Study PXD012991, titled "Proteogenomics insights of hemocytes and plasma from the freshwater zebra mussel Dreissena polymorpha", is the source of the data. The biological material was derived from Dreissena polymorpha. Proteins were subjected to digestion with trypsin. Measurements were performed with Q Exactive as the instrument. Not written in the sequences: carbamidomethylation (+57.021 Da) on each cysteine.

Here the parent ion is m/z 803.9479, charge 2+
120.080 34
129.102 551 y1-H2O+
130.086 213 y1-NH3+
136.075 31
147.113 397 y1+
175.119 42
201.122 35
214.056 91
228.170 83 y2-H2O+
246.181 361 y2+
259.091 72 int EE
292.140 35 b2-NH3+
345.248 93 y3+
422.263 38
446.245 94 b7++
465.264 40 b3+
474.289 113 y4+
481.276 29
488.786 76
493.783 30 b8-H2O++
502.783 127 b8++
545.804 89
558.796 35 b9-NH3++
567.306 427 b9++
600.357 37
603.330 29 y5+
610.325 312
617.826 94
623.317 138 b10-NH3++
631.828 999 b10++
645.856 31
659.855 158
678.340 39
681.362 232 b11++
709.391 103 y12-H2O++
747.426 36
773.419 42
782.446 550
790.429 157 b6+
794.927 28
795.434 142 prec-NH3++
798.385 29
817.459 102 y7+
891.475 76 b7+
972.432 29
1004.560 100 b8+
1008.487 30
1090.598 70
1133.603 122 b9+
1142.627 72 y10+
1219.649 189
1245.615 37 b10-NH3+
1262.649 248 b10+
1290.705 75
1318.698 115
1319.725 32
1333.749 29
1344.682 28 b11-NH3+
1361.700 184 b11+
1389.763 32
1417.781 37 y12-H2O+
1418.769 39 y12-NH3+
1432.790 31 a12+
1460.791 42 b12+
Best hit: K(carb)HRPIDTLEEVVK
Estimated confidence: 75%
Other candidates: (carb)-KHRPIDTLEEVVK [10%]
Localization is not certain.
Organism: Dreissena polymorpha
Measured neutral mass: 1605.881 Da